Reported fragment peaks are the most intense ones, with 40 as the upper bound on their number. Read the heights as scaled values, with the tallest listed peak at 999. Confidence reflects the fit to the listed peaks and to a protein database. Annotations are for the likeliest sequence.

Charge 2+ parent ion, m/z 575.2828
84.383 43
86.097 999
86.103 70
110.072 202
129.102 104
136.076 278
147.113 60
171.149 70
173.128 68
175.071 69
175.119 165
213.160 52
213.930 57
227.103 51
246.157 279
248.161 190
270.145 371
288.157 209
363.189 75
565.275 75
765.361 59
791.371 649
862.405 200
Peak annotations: 175.119 y1 +R, 246.157 y2 +A, 565.275 y5 +GFD, 791.371 y7 +PE, 862.405 y8 +A, 175.071 b2 +SS, 288.157 b3 +I, 270.145 b3-18, 227.103 int PE, 86.097 imm(L/I)
Best hit: SSIAPEGFDAR 99%
Molecular formula: C49H76N14O18; Calculated mass: 1148.5462 Da; Precursor mass error: +4.2 ppm; Bonds covered: 6 of 10; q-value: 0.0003; Order not shown by the fragments: P5-E6, G7-D9

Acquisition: Organism(s): Microbacterium sp. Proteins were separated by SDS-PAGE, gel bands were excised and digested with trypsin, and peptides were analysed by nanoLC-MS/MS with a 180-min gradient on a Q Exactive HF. Sample conditions: strain: HG3. Proteins were proteolysed with trypsin. Tandem mass spectra were obtained on Q Exactive HF.